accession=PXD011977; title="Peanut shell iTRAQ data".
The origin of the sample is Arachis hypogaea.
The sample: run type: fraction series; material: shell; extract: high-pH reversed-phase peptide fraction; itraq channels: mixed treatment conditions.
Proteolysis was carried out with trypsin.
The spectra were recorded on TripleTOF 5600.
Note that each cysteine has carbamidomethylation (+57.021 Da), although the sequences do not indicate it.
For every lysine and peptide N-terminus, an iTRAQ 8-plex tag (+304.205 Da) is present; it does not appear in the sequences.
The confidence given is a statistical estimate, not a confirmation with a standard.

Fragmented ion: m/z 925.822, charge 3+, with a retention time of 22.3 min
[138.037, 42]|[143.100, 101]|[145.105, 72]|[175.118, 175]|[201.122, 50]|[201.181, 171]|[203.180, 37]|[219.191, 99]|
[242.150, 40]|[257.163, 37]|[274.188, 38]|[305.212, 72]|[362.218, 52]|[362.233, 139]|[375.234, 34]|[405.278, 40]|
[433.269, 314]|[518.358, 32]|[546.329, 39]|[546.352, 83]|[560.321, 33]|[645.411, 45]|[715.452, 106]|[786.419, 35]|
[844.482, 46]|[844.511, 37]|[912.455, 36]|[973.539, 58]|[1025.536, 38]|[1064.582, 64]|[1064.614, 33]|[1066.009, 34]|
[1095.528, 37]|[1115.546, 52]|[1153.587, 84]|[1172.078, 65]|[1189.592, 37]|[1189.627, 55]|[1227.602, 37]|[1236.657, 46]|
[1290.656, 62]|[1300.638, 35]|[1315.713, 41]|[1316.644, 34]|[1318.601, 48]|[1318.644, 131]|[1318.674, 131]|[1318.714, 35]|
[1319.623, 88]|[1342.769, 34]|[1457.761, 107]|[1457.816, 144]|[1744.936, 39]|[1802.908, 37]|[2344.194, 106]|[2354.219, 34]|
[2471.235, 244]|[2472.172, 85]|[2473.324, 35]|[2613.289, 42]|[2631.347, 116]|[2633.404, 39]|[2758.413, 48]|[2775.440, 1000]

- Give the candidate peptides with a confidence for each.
  QIVQNLRGEN[Deamidated]ESEEEGAIVTVR
Probability correct: 0.98

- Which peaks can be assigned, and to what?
  175.118: y1
274.188: y2
375.234: y3
715.452: y7
844.482: y8
973.539: y9
1189.592: y11
1318.644: y12
1066.009: y19 2+
1115.546: y20 2+
1172.078: y21 2+
433.269: b1
546.352: b2
645.411: b3
1342.769: b9
1457.816: b10
1802.908: b13
257.163: y2-NH3
1300.638: y12-H2O
405.278: a1
518.358: a2
2775.440: precursor
242.150: int(GAI)
305.212: cleaved tag

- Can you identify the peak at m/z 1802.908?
  Peak at m/z 1802.908, assigned b13: the first 13 residues (QIVQNLRGENESE), charge 1+.

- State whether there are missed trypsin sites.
  Missed sites: 1, after R7.

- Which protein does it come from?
  Arachin Ahy-4 (Q5I6T2), residues 281 to 302; it is shared, with other genes numbering 1.

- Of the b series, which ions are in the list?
  b1, b2, b3, b9, b10 and b13.